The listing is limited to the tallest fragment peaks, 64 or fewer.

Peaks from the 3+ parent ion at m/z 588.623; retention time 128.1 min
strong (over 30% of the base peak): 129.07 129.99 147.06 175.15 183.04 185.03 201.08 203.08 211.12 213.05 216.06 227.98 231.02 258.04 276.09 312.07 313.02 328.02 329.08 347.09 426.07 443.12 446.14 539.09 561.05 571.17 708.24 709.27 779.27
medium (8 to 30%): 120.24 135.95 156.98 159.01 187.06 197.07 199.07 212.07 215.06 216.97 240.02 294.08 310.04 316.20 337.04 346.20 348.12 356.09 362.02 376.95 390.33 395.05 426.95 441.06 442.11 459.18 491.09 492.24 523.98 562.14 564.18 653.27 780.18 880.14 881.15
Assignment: DDPLTNLNTAFDVAEK selected as M+1 (0.90) / VKFM[+15.9949]TMQKMYSPEK (0.05)
Mods: none
Monoisotopic mass: 1761.8421 Da
Explained intensity: 32%
Backbone bonds with an ion: 11 of 15
Measured neutral mass: 1762.847 Da (M+1 peak)
Stretches of unproven order: T5-N8
Ions assigned, taking the likeliest candidate: {"y1": 147.06, "b2": 231.02, "y2": 276.09, "b3-H2O": 310.04, "b3": 328.02, "y3": 347.09, "y7^2": 390.33, "b4": 441.06, "b8^2": 442.11, "y4": 446.14, "y5": 561.05, "y5+i": 562.14, "y6": 708.24, "y6+i": 709.27, "y7": 779.27, "y7+i": 780.18}

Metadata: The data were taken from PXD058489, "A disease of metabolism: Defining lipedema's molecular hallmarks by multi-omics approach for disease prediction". Organism of origin: Homo sapiens. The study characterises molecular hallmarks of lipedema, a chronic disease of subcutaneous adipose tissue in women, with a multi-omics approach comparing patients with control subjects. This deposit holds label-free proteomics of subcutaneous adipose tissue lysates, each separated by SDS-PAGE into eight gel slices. Experimental condition: run type: fraction series; material: subcutaneous adipose tissue; fraction: gel slice 1. Peptides were generated by digestion with trypsin. The data come from Orbitrap Fusion Lumos. The fragment scans are low resolution (about ±0.5 m/z).